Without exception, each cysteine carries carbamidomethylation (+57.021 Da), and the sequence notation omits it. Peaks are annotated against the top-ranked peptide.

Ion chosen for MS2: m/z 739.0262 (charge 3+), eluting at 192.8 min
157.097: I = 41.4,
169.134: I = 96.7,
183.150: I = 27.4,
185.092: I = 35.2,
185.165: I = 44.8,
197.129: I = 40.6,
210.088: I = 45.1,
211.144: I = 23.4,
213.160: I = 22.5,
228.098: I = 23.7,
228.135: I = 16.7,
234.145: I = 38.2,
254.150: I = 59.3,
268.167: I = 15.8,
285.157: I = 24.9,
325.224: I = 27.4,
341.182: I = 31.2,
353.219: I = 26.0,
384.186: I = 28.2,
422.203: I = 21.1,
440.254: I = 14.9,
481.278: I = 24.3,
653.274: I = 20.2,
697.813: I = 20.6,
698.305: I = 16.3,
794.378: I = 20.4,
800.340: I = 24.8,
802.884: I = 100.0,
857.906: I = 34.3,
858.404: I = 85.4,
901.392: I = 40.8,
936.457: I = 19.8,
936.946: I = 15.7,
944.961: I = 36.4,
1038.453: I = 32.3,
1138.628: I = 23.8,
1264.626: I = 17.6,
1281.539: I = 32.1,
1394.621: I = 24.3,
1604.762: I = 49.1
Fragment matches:
234.15	y_2 +SK
422.20	y_4 +GM
653.27	y_6 +CA
800.34	y_7 +F
901.39	y_8 +T
1038.45	y_9 +H
1281.54	y_11 +NE
1394.62	y_12 +L
697.81	y_12 2+
1604.76	y_14 +PI
802.88	y_14 2+
944.96	y_17 2+ +GVQ
228.10	b_2 +[+43.0058]-SP
384.19	b_4 +VG
794.38	y_14-NH3 2+
857.91	y_15-H2O 2+
858.40	y_15-NH3 2+
210.09	b_2-H2O
157.10	VG internal
169.13	PV-CO internal
183.15	PI-CO internal
197.13	PV internal
211.14	PI internal
228.14	VQ internal
254.15	PVG internal
285.16	GVQ internal
353.22	PVGV internal
481.28	PVGVQ internal
What it could be: {"[+43.0058]-SPVGVQPILNEHTFCAGMSK": "very high, 99%"}
PTMs: carbamylation on the N-terminus; Calculated mass: 2214.0562 Da; Mass error: +0.3 ppm; Share of listed intensity explained: 79%; Bond coverage: 12 of 19; Order not fixed by the main ion series: S1-P2, V5-Q6, P7-I8, N10-E11, C15-A16, G17-M18, S19-K20

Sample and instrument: The biological source of the sample is Homo sapiens. Protease for the digest: trypsin. Fragmented using HCD.